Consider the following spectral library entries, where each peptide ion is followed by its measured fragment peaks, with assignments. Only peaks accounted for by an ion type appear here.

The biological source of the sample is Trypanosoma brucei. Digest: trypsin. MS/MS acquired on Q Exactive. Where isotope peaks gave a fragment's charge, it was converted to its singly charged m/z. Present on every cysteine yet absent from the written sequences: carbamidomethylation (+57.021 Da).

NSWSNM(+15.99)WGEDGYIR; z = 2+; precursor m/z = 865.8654
136.076	13	imm(Y)
159.092	80	imm(W)
174.088	12	a2
175.119	28	y1
202.083	23	b2
246.123	4	internal-SW-CO
262.086	6	internal-NM(+15.99)
274.119	7	internal-SW
288.203	5	y2
349.116	2	internal-SNM(+15.99)
370.149	14	b3-H2O
388.163	20	b3
508.289	39	y4
623.311	16	y5
719.247	3	b6-NH3
734.337	3	y6-H2O
752.352	13	y6
809.379	100	y7
995.461	66	y8
1078.492	15	y9-CH4SO
1142.506	5	y9
1256.533	5	y10
1279.570	32	y11-CH4SO
1343.581	19	y11
Reliability: almost certain

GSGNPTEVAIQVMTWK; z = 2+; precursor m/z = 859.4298
129.103	40	y1-H2O
145.061	25	b2
147.113	38	y1
159.092	34	imm(W)
328.151	26	internal-PTE
333.192	26	y2
434.242	41	y3
565.281	36	y4
664.349	30	y5
792.408	38	y6
905.492	42	y7
976.532	100	y8
1075.601	45	y9
1204.639	29	y10
1402.737	79	y12
Reliability: almost certain